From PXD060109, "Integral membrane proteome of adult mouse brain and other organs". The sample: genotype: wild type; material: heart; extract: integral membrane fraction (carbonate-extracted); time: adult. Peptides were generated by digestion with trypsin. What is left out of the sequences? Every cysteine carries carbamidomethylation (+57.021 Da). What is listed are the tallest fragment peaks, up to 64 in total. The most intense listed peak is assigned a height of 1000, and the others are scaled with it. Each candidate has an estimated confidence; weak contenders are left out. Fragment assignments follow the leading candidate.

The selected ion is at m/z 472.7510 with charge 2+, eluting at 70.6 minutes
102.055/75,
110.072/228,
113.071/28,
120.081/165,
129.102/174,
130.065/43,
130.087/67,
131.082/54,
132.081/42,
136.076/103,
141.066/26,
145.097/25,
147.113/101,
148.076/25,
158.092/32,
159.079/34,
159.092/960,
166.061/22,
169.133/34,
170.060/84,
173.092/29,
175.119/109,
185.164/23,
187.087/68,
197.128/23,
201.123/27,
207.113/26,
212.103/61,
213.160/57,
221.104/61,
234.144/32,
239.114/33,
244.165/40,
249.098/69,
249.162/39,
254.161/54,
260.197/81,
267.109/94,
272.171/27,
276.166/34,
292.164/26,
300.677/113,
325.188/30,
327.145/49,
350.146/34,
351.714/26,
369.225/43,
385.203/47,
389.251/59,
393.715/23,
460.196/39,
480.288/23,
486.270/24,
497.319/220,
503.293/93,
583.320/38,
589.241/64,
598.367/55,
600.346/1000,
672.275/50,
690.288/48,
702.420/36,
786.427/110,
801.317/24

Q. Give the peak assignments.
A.
a2 131.082
b2-H2O 141.066
y1-NH3 158.092
b2 159.079
immonium W 159.092
y1 175.119
internal PN 212.103
y2 276.166
y5-NH3++ 292.164
y5++ 300.677
internal PNI 325.188
b3-H2O 327.145
y6-NH3++ 385.203
y3 389.251
y6++ 393.715
y4-NH3 486.270
y4 503.293
y5-NH3 583.320
y5 600.346
y6 786.427

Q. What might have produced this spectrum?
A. GTWPNITR (secure)

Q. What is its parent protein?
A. Putative mitochondrial transporter UCP3 (Ucp3, P56501), residues 177 to 184.

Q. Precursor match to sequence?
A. Calculated m/z: 472.7511; error: -0.1 ppm.